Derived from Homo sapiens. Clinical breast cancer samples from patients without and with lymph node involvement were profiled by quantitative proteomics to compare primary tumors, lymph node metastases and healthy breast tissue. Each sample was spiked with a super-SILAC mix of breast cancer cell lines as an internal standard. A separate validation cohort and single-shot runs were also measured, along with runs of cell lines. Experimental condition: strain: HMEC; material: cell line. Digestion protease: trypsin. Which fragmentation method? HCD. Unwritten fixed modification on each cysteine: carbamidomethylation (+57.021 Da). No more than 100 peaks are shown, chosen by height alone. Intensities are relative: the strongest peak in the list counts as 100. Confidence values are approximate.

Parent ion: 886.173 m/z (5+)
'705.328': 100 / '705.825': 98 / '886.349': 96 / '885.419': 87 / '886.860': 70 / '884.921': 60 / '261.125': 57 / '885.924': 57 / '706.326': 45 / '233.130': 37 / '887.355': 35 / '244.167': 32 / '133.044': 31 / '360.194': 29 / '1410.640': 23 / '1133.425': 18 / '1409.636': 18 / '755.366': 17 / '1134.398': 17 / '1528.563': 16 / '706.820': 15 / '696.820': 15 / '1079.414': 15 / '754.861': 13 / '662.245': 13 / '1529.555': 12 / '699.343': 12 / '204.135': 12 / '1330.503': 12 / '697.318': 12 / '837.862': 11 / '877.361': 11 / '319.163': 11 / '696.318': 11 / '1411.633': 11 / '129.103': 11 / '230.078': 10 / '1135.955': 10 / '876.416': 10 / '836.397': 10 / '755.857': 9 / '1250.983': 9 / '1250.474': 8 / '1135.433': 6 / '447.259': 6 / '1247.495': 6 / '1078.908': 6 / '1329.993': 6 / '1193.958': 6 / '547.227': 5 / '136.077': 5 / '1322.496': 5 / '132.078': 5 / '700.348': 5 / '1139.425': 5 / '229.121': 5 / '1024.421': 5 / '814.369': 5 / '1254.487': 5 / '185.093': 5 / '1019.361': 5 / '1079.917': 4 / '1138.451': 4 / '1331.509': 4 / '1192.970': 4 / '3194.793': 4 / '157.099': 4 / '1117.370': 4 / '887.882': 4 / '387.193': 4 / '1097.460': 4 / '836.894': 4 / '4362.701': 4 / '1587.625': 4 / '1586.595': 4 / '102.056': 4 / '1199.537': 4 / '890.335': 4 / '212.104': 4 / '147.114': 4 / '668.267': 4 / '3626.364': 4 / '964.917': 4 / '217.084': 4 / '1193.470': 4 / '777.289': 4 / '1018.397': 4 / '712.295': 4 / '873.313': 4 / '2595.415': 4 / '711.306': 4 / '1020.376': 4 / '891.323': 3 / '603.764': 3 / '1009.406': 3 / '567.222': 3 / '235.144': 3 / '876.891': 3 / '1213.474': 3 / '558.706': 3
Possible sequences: {"IGDTCDNNQDIDEDGHQNN(deam)LDNCPYVPNANQADHDKDGK": "outside chance", "IGDTCDN(deam)NQDIDEDGHQNNLDNCPYVPNANQADHDKDGK": "outside chance", "IGDTCDNNQDIDEDGHQN(deam)NLDNCPYVPNANQADHDKDGK": "outside chance", "IGDTCDNNQDIDEDGHQ(deam)NNLDNCPYVPNANQADHDKDGK": "outside chance"}
The peaks do not settle the modification site.
Fragment annotation (first sequence): imm. E (102.06) | y1-H2O (129.10) | imm. C(cam) (133.04) | imm. Y (136.08) | y1 (147.11) | y2 (204.14) | y3 (319.16) | PYV internal (360.19) | b4 (387.19) | y4 (447.26) | b5 (547.23) | b6 (662.25) | y13-H2O++ (696.32) | y13-NH3++ (696.82) | y13-NH3++ isotope (697.32) | y6 (699.34) | y6 isotope (700.35) | y13++ (705.33) | y13++ isotope (705.83) | y13++ 2nd isotope (706.33) | y14++ (754.86) | y14++ isotope (755.37) | y7 (814.37) | y15++ (836.40) | y15++ isotope (836.89) | b8-NH3 (873.31) | y16-NH3++ (876.42) | b8 (890.34) | b9 (1018.40) | b19++ (1078.91) | b19++ isotope (1079.41) | b19++ 2nd isotope (1079.92) | b10 (1133.43) | b21++ (1192.97) | b21++ isotope (1193.47) | b23++ (1329.99) | b23++ isotope (1330.50) | y13 (1409.64) | y13 isotope (1410.64) | y13 2nd isotope (1411.63)